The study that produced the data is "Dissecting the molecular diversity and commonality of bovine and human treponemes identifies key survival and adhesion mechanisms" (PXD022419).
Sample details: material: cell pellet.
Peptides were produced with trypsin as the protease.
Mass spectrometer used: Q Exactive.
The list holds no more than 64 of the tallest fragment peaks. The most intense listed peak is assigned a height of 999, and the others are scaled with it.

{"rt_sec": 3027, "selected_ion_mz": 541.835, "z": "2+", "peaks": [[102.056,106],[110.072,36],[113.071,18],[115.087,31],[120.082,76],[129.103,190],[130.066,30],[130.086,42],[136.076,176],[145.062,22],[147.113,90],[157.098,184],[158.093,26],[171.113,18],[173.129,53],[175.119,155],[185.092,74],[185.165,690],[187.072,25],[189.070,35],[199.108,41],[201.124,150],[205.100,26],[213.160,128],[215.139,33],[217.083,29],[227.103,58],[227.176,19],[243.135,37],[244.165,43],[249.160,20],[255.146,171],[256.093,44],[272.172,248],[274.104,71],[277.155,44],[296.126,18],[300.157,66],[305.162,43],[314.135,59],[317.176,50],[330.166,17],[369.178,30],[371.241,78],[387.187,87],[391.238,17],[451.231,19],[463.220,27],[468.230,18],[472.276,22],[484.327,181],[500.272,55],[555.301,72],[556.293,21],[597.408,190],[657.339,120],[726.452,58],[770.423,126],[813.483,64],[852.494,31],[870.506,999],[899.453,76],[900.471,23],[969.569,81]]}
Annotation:
175.119 y(1)
272.172 y(2)
371.241 y(3)
484.327 y(4)
597.408 y(5)
726.452 y(6)
813.483 y(7)
870.506 y(8)
969.569 y(9)
213.160 b(2)
158.093 y(1)-NH3
255.146 y(2)-NH3
852.494 y(8)-H2O
185.165 a(2)
129.103 internal VG-CO
145.062 internal GS
157.098 internal VG
215.139 internal EL-CO
217.083 internal SE
227.176 internal LL
243.135 internal EL
256.093 internal GSE-H2O
274.104 internal GSE
330.166 internal SEL
387.187 internal GSEL
102.056 E immonium
Peptide candidates:
  LVGSELLVPR: confident
Molecular formula: C49H87N13O14
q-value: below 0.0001
Protein: Ribosome maturation factor RimM (rimM, A0A0B7GVM9)
Location: 83-92
Observed mass: 1081.655 Da
Probably co-isolated: SPELTAYFR (2+), giving b(2) 185.092, b(3) 314.135, y(4) 556.293, y(5) 657.339, y(6) 770.423